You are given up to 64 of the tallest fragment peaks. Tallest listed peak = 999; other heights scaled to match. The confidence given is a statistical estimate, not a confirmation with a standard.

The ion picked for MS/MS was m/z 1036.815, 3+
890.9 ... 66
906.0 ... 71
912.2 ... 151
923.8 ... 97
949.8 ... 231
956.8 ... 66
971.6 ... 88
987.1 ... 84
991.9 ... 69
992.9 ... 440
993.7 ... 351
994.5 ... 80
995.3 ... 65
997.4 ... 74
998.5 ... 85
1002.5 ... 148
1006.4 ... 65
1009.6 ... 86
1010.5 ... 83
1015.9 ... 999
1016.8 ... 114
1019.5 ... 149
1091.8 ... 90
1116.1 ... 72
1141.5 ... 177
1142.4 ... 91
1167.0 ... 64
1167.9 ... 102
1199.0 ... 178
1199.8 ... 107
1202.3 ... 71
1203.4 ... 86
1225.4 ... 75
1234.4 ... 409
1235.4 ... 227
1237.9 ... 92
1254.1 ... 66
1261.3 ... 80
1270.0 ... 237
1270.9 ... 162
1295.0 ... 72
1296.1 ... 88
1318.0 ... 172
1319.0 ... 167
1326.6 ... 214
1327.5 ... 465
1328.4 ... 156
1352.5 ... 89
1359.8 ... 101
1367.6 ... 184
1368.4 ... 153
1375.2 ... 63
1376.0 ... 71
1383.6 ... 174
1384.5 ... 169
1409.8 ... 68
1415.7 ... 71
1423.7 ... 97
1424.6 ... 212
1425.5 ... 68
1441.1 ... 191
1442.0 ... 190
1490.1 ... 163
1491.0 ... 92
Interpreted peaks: 992.9 = b28+++, 1002.5 = y9-NH3, 1019.5 = y9, 1091.8 = y20++, 1167.0 = b22++, 1234.4 = y23++, 1270.0 = y24++, 1326.6 = y25++, 1423.7 = b27++
Sequence: MPDLNAADVEAAMRM(ox)VEGTARSMGIVIED (prob. 50%) or MPDLNAADVEAAM(ox)RMVEGTARSMGIVIED (prob. 35%)
From protein: Large ribosomal subunit protein uL11 (rplK, Q06796)
Organism: Bacillus subtilis

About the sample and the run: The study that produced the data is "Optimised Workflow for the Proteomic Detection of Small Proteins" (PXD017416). The sample analysed here came from Bacillus subtilis subsp. subtilis str. 168. Sample conditions: strain: 168 trp+; material: cells (intracellular proteins); extract: Lys-C digest; method: LTQ Orbitrap Elite, CID. Ion dissociation was performed by CID. Fragment masses are of low resolution, good to about 0.5 m/z.